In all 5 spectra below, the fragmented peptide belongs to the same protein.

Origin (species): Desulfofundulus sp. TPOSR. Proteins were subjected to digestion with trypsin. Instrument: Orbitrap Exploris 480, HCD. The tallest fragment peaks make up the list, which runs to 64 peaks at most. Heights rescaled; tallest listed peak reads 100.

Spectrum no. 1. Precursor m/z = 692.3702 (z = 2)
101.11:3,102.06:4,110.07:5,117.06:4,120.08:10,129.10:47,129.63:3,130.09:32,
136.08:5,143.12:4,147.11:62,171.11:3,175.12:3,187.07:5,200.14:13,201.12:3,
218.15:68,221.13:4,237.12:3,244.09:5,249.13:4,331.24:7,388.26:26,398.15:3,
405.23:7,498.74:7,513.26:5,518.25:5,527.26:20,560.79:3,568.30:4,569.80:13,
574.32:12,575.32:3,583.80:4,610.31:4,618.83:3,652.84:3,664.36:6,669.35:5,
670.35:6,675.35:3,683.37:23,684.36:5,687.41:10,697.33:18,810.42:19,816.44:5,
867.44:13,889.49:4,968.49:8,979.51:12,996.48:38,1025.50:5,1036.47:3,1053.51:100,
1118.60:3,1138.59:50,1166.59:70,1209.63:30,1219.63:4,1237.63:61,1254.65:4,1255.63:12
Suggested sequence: FTRYELGEGLAK
Assignment confidence: very high
Fragment matches: 147.11 [y1 +K]; 218.15 [y2 +A]; 331.24 [y3 +L]; 388.26 [y4 +G]; 574.32 [y6 +GE]; 687.41 [y7 +L]; 816.44 [y8 +E]; 979.51 [y9 +Y]; 618.83 [y11++ +TR]; 249.13 [b2 +FT]; 405.23 [b3 +R]; 697.33 [b5 +YE]; 810.42 [b6 +L]; 867.44 [b7 +G]; 996.48 [b8 +E]; 498.74 [b8++]; 1053.51 [b9 +G]; 527.26 [b9++]; 1166.59 [b10 +L]; 583.80 [b10++]; 1237.63 [b11 +A]; 129.10 [y1-H2O]; 130.09 [y1-NH3]; 200.14 [y2-H2O]; 201.12 [y2-NH3]; 1118.60 [y10-NH3]; 1036.47 [b9-NH3]; 518.25 [b9-H2O++]; 610.31 [b11-H2O++]; 221.13 [a2]; 968.49 [a8]; 1025.50 [a9]; 1138.59 [a10]; 1209.63 [a11]; 683.37 [precursor-H2O++]; 143.12 [int(LG-CO)]; 171.11 [int(LG)]; 187.07 [int(GE)]; 244.09 [int(GEG)]; 101.11 [imm(K)]; 102.06 [imm(E)]; 120.08 [imm(F)]; 136.08 [imm(Y)]

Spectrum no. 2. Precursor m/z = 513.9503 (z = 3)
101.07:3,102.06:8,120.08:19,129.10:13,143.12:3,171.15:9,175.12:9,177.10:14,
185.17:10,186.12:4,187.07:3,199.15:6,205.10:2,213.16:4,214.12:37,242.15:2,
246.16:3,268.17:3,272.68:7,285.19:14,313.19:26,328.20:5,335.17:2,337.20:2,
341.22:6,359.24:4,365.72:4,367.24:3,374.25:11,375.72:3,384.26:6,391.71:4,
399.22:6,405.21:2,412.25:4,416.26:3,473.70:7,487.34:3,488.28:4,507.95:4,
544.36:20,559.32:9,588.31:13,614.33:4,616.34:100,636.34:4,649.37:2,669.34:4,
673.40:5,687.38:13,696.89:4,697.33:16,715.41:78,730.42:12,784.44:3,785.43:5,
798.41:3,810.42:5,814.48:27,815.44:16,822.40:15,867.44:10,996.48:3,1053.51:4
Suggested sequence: FTRYELGEGLAKR
Assignment confidence: very high
Fragment matches: 175.12 [y1 +R]; 374.25 [y3 +AK]; 487.34 [y4 +L]; 544.36 [y5 +G]; 272.68 [y5++]; 673.40 [y6 +E]; 337.20 [y6++]; 730.42 [y7 +G]; 365.72 [y7++]; 696.89 [y12++]; 697.33 [b5]; 810.42 [b6 +L]; 867.44 [b7 +G]; 996.48 [b8 +E]; 1053.51 [b9 +G]; 328.20 [y6-H2O++]; 669.34 [a5]; 507.95 [precursor-H2O+++]; 242.15 [int(GLA)]; 102.06 [imm(E)]; 120.08 [imm(F)]
Likely co-fragmented peptide: GGVVVGAEIAR, 2+, precursor 514.30. Ions: 214.12 [b3]; 246.16 [y2]; 313.19 [b4]; 359.24 [y3]; 412.25 [b5]; 559.32 [y5]; 616.34 [y6]; 715.41 [y7]; 814.48 [y8]

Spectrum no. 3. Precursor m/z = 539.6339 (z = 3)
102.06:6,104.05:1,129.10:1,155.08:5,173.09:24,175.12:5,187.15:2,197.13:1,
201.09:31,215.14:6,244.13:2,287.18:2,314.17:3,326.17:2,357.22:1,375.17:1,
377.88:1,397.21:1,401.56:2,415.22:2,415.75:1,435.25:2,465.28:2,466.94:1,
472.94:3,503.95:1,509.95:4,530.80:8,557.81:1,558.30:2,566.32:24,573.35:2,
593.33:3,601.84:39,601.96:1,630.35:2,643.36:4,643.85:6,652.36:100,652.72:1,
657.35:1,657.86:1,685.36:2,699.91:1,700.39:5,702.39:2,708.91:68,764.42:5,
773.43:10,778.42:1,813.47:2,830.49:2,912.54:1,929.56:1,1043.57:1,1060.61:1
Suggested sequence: AEITAAMVKELRER
Assignment confidence: very high
Fragment matches: 175.12 [y1 +R]; 573.35 [y4 +LRE]; 287.18 [y4++]; 702.39 [y5 +E]; 830.49 [y6 +K]; 415.75 [y6++]; 929.56 [y7 +V]; 465.28 [y7++]; 530.80 [y8++ +M]; 566.32 [y9++ +A]; 601.84 [y10++ +A]; 652.36 [y11++ +T]; 435.25 [y11+++]; 708.91 [y12++ +I]; 472.94 [y12+++]; 773.43 [y13++ +E]; 201.09 [b2 +AE]; 314.17 [b3 +I]; 415.22 [b4 +T]; 685.36 [y5-NH3]; 813.47 [y6-NH3]; 1043.57 [y8-NH3]; 557.81 [y9-NH3++]; 593.33 [y10-NH3++]; 643.36 [y11-H2O++]; 643.85 [y11-NH3++]; 700.39 [y12-NH3++]; 764.42 [y13-H2O++]; 397.21 [b4-H2O]; 173.09 [a2]; 187.15 [int(IT-CO)]; 197.13 [int(IT-H2O)]; 215.14 [int(IT)]; 244.13 [int(TAA)]; 357.22 [int(VKE)]; 375.17 [int(TAAM)]; 102.06 [imm(E)]; 104.05 [imm(M)]

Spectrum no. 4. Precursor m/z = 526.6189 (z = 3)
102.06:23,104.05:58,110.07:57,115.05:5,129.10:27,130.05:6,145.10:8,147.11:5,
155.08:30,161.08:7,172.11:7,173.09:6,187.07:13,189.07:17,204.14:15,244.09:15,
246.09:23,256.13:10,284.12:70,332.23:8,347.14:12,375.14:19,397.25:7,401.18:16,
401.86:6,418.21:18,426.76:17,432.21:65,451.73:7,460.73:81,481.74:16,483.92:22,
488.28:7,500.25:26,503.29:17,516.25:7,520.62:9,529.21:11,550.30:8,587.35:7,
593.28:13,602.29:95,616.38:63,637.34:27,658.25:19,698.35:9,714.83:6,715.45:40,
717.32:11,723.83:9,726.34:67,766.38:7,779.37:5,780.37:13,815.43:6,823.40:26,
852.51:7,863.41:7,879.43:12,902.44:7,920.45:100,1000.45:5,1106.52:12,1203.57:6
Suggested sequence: REDVPEHVIAREK
Assignment confidence: very high
Fragment matches: 147.11 [y1 +K]; 503.29 [y4 +ARE]; 616.38 [y5 +I]; 715.45 [y6 +V]; 852.51 [y7 +H]; 426.76 [y7++]; 401.18 [b3 +RED]; 500.25 [b4 +V]; 726.34 [b6 +PE]; 863.41 [b7 +H]; 432.21 [b7++]; 481.74 [b8++ +V]; 129.10 [y1-H2O]; 698.35 [a6]; 520.62 [precursor-H2O+++]; 102.06 [imm(E)]; 110.07 [imm(H)]

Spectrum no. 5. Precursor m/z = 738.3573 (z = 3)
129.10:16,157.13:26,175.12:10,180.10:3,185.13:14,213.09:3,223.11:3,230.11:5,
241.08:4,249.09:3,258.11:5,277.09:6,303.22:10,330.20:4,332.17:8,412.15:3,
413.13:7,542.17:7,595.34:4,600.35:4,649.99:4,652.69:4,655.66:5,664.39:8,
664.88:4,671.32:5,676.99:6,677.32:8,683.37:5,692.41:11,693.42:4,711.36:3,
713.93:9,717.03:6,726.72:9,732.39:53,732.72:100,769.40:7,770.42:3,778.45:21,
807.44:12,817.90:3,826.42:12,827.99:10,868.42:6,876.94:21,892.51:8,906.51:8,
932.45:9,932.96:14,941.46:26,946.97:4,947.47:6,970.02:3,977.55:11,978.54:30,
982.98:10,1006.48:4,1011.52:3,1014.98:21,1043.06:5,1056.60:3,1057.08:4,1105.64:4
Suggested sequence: ALM[Oxidation]ETNGDMEKAVDFLREK
Assignment confidence: very high
Fragment matches: 692.41 [y5]; 807.44 [y6 +D]; 906.51 [y7 +V]; 977.55 [y8 +A]; 1105.64 [y9 +K]; 683.37 [y11++ +ME]; 769.40 [y13++ +GD]; 826.42 [y14++ +N]; 876.94 [y15++ +T]; 941.46 [y16++ +E]; 1014.98 [y17++ +M[Oxidation]]; 676.99 [y17+++]; 185.13 [b2 +AL]; 332.17 [b3 +M[Oxidation]]; 129.10 [y1-H2O]; 817.90 [y14-NH3++]; 868.42 [y15-NH3++]; 932.45 [y16-H2O++]; 932.96 [y16-NH3++]; 982.98 [y17-CH4SO++]; 1006.48 [y17-NH3++]; 157.13 [a2]; 717.03 [precursor-CH4SO+++]; 677.32 [y17+++ M+1]

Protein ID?
Elongation factor Ts (tsf, A0A1M6B2X9, Desulfofundulus thermosubterraneus).

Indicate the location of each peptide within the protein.
AEITAAMVKELRER (2-15), ALMETNGDMEKAVDFLREK (26-44), REDVPEHVIAREK (112-124), FTRYELGEGLAK (191-202), FTRYELGEGLAKR (191-203).

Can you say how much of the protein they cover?
Out of 217 residues, 59; that is 27%.